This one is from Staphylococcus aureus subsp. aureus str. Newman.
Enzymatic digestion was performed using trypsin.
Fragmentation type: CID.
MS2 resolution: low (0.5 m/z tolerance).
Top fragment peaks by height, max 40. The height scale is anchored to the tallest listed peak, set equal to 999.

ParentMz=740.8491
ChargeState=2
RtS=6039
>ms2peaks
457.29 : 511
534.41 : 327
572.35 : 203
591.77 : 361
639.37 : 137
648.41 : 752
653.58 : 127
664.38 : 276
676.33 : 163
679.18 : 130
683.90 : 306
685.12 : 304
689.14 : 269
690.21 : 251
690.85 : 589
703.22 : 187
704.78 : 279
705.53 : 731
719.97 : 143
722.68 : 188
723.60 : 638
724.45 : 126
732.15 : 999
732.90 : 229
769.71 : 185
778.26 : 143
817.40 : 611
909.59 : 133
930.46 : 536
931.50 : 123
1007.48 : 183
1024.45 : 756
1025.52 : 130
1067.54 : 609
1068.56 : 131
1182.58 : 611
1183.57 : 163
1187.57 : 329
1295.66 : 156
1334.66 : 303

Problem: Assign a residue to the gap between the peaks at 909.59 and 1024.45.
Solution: A residue mass of 115.03, that of aspartate (D), matches the observed gap of 114.86.

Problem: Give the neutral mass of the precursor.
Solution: Evaluating 2 × (m/z − 1.00728) gives 1479.684 Da.

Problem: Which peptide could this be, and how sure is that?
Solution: NALDHLNMDYFK, probability 99%

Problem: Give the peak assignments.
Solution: y3 +YFK at 457.29 | y4 +D at 572.35 | y5 +M at 703.22 | y6 +N at 817.40 | y7 +L at 930.46 | y8 +H at 1067.54 | y8 2+ at 534.41 | y9 +D at 1182.58 | y9 2+ at 591.77 | y10 +L at 1295.66 | y10 2+ at 648.41 | y11 2+ +A at 683.90 | b6 at 664.38 | b8 +NM at 909.59 | b9 +D at 1024.45 | b10 +Y at 1187.57 | b11 +F at 1334.66 | y10-H2O 2+ at 639.37 | b9-NH3 at 1007.48 | parent-H2O 2+ at 732.15 | y7 isotope at 931.50 | b9 isotope at 1025.52 | y8 isotope at 1068.56 | y9 isotope at 1183.57

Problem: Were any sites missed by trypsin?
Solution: No missed cleavages.

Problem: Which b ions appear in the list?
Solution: b6, b8, b9, b10 and b11.

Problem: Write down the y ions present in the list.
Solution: y3, y4, y5, y6, y7, y8, y9, y10 and y11.